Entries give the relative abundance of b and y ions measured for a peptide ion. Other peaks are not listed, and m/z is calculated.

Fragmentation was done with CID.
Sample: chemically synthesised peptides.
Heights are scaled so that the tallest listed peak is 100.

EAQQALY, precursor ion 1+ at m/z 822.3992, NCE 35
329.146 2 b3
457.204 4 b4
494.261 4 y4
528.241 26 b5
622.320 4 y5
641.325 100 b6

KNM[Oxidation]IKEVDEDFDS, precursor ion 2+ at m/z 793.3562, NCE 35
368.145 2 y3
483.172 2 y4
487.752 4 b8++
503.265 11 b4
552.274 5 b9++
609.787 23 b10++
612.215 4 y5
631.360 9 b5
683.321 22 b11++
727.242 5 y6
729.309 4 y12++
740.835 100 b12++
760.402 7 b6
826.310 6 y7
859.471 19 b7
955.353 4 y8
974.498 20 b8
1083.448 12 y9
1103.540 9 b9
1196.532 3 y10
1218.567 10 b10
1343.567 4 y11
1365.635 2 b11
1457.610 8 y12

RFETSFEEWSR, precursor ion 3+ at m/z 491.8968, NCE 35
175.119 11 y1
217.113 3 b3++
224.619 4 y3++
262.151 31 y2
267.637 2 b4++
289.140 14 y4++
304.177 2 b2
311.153 6 b5++
353.661 29 y5++
384.687 24 b6++
427.196 75 y6++
433.219 8 b3
448.230 93 y3
449.209 100 b7++
470.712 31 y7++
513.730 68 b8++
521.235 3 y8++
534.267 14 b4
577.273 80 y4
585.757 5 y9++
606.770 33 b9++
621.299 64 b5
650.286 31 b10++
659.291 4 y10++
706.315 49 y5
768.367 51 b6
853.384 12 y6
897.410 18 b7
1026.453 7 b8

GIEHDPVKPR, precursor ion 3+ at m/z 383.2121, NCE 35
171.113 6 b2
272.172 6 y2
298.698 100 y5++
300.155 3 b3
325.151 2 b6++
356.211 5 y6++
374.685 8 b7++
400.267 11 y3
424.741 25 y7++
489.262 68 y8++
499.335 2 y4
552.241 40 b5
596.388 6 y5
711.415 2 y6
748.362 2 b7

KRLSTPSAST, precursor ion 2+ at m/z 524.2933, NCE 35
207.098 10 y2
278.135 2 y3
285.203 3 b2
365.167 2 y4
385.730 5 b7++
398.287 6 b3
421.248 58 b8++
460.246 2 y9++
462.219 36 y5
464.764 100 b9++
485.319 5 b4
563.267 3 y6
586.367 21 b5
650.299 2 y7
683.420 4 b6
763.383 3 y8
770.452 6 b7
841.489 32 b8
919.484 4 y9
928.521 3 b9

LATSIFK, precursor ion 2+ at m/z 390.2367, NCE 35
147.113 3 y1
185.128 31 b2
286.176 4 b3
294.181 3 y2
298.176 1 y5++
333.695 2 y6++
373.208 6 b4
407.265 2 y3
486.292 1 b5
494.297 7 y4
595.345 100 y5
633.361 2 b6
666.382 16 y6

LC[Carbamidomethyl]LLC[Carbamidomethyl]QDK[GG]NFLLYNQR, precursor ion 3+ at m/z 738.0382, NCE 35
274.122 15 b2
303.178 3 y2
347.188 2 y5++
387.206 30 b3
403.730 3 y6++
417.220 23 y3
477.264 2 y7++
500.290 14 b4
534.285 1 y8++
573.276 4 b8++
580.284 100 y4
630.297 10 b9++
655.354 7 y9++
660.321 10 b5
693.368 88 y5
703.831 17 b10++
712.868 5 y10++
760.373 15 b11++
776.897 5 y11++
788.379 10 b6
806.452 53 y6
816.915 8 b12++
856.912 25 y12++
898.447 7 b13++
903.406 9 b7
913.454 48 y13++
953.520 15 y7
955.469 5 b14++
969.996 37 y14++
1019.498 1 b15++
1050.012 7 y15++
1067.563 8 y8
1145.544 4 b8
1259.587 2 b9
1406.656 1 b10

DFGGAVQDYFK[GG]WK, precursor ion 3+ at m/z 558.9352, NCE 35
263.103 7 b2
333.192 1 y2
443.235 1 y5++
500.748 1 y6++
547.251 3 b6
575.330 2 y3
614.311 7 y8++
649.830 3 y9++
678.341 12 y10++
706.852 100 y11++
722.398 2 y4

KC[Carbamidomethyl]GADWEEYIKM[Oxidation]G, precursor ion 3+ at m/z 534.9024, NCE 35
223.075 13 y2
232.631 1 y4++
289.133 2 b2
314.162 13 y5++
346.154 3 b3
351.170 53 y3
359.652 6 b6++
378.683 10 y6++
417.191 6 b4
424.174 32 b7++
443.205 3 y7++
464.254 39 y4
488.695 43 b8++
570.227 37 b9++
593.758 4 y9++
626.769 22 b10++
627.317 74 y5
629.276 5 y10++
690.816 52 b11++
718.298 15 b6
737.802 100 y12++
756.360 31 y6
764.334 18 b12++
847.340 17 b7
885.402 2 y7
976.383 9 b8
1139.446 2 b9
1252.530 6 b10